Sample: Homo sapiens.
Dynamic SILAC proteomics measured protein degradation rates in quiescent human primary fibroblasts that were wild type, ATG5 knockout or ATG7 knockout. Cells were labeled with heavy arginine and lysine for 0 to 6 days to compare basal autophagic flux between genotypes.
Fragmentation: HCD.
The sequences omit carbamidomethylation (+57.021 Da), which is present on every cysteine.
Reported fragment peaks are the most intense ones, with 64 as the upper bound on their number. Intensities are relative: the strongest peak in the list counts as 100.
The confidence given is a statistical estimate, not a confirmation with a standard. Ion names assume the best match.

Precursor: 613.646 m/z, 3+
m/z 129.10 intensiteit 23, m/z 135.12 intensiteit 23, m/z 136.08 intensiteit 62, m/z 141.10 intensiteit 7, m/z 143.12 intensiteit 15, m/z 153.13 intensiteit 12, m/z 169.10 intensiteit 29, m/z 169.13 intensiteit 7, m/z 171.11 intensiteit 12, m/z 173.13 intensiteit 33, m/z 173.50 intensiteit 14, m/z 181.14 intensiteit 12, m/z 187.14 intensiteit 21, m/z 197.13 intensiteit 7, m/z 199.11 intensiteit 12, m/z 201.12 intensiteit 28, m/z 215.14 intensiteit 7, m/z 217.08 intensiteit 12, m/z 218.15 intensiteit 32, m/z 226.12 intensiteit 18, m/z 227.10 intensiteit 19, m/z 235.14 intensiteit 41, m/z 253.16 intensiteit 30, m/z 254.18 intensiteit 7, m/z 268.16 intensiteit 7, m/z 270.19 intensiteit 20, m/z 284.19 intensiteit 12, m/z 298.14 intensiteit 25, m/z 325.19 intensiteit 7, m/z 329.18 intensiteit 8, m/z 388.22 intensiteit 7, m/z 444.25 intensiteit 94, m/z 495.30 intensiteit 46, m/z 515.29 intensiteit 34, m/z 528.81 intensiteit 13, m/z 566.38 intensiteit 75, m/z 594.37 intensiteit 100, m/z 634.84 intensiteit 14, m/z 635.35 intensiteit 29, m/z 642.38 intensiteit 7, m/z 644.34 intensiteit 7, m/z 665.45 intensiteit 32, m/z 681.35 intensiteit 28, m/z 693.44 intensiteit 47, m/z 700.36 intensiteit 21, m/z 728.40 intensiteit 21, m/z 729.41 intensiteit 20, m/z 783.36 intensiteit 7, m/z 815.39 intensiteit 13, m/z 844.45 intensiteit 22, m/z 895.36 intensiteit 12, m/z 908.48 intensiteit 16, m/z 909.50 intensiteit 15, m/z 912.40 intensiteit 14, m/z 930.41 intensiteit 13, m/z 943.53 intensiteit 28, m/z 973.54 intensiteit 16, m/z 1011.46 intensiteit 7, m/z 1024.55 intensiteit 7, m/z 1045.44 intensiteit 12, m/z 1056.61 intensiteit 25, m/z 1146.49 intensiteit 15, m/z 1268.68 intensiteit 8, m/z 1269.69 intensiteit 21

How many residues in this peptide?
It has 17 residues.

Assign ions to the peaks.
y1-H2O at 129.10 | y2-NH3 at 201.12 | y2 at 218.15 | b2-NH3 at 253.16 | b2 at 270.19 | internal APE at 298.14 | internal PQV at 325.19 | y3-H2O at 329.18 | y4 at 444.25 | b4 at 495.30 | y5 at 515.29 | a5 at 566.38 | b5 at 594.37 | a6 at 665.45 | b6 at 693.44 | y7 at 700.36 | y8 at 815.39 | b8 at 909.50 | y9-H2O at 912.40 | y9 at 930.41 | b9 at 1024.55 | y10 at 1045.44 | y11 at 1146.49

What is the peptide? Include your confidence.
1. LRPQVVTDDDGQAPEAK [very strong]

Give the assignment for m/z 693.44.
What appears at m/z 693.44 is b6, namely the first 6 residues (LRPQVV), charge 1+.

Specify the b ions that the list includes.
b2, b4, b5, b6, b8 and b9.

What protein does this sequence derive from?
Adipocyte plasma membrane-associated protein (APMAP, Q9HDC9), residues 13 to 29.

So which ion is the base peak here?
You are looking at b5 at m/z 594.37, which corresponds to the first 5 residues (LRPQV), charge 1+.